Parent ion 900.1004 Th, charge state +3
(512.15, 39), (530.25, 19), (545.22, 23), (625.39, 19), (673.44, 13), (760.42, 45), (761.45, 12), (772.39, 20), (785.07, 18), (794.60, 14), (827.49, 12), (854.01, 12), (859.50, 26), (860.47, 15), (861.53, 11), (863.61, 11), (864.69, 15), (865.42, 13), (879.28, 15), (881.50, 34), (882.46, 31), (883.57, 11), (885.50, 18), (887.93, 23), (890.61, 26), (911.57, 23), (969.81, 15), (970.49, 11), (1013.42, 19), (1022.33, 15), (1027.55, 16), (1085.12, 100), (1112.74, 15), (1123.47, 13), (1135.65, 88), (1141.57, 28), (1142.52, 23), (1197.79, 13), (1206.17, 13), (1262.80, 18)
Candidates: {"DVDVTPNLNEVESYTYVSQEQLR": "90%"}
PTMs: none
Mass error: +0.9 ppm
Matched intensity: 53%
Cleavages seen: 10 of 22
Precursor neutral mass: 2697.279 Da
Residues the ladder does not order: D1-V4, P6-Y14, E20-Q21
Fragment ions: 512.15 -> b(5)-H2O+ or y(8)++, 530.25 -> b(5)+, 545.22 -> y(4)+, 673.44 -> y(5)+, 760.42 -> y(6)+, 761.45 -> y(6)+ isotope, 859.50 -> y(7)+, 860.47 -> y(7)+ isotope, 911.57 -> b(16)-H2O++, 1013.42 -> b(18)++, 1022.33 -> y(8)+, 1085.12 -> y(18)++, 1123.47 -> y(9)+, 1135.65 -> y(19)++, 1206.17 -> b(21)++, 1262.80 -> b(22)++

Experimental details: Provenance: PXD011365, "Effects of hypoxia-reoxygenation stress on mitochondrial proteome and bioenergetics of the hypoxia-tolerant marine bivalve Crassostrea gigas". Origin (species): Magallana gigas. Recorded for this sample: material: gill mitochondria; extract: phosphoprotein-enriched mitochondrial proteins. The protease here was trypsin. Expect fragment mass errors of up to 0.5 m/z.